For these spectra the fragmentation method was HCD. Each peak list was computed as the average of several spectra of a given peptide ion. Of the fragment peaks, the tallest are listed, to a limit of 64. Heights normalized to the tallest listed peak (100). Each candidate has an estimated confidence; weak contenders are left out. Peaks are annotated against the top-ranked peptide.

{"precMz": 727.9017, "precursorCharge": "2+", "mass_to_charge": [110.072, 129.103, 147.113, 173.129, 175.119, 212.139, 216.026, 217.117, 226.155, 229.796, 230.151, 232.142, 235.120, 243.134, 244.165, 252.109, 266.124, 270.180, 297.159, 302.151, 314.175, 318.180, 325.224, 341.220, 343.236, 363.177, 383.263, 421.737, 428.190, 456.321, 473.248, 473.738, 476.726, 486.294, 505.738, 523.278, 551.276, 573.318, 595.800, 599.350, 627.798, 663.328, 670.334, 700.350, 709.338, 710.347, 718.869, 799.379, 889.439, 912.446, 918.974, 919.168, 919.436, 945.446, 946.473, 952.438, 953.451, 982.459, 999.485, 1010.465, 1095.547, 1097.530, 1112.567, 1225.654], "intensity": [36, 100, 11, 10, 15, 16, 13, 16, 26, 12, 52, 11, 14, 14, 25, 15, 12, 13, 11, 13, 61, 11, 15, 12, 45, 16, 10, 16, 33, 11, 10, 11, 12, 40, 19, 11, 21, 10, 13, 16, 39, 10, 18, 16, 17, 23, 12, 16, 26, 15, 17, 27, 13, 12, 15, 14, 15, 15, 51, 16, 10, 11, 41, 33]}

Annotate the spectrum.
147.113: y1, 318.180: y3, 670.334: y6, 799.379: y7, 912.446: y8, 999.485: y9, 1112.567: y10, 1225.654: y11, 230.151: b2, 343.236: b3, 456.321: b4, 129.103: y1-H2O, 982.459: y9-NH3, 1095.547: y10-NH3, 212.139: b2-H2O, 325.224: b3-H2O, 110.072: immonium H

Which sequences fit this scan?
TKLLSLENTHNGK (prob. 0.99)

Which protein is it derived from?
Low specificity L-threonine aldolase (ltaE, P75823), residues 130 to 142.

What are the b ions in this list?
b2, b3 and b4.

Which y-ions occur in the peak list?
y1, y3, y6, y7, y8, y9, y10 and y11.

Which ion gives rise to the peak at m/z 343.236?
m/z 343.236 is assigned as b3, that is, the first 3 residues (TKL), charge 1+.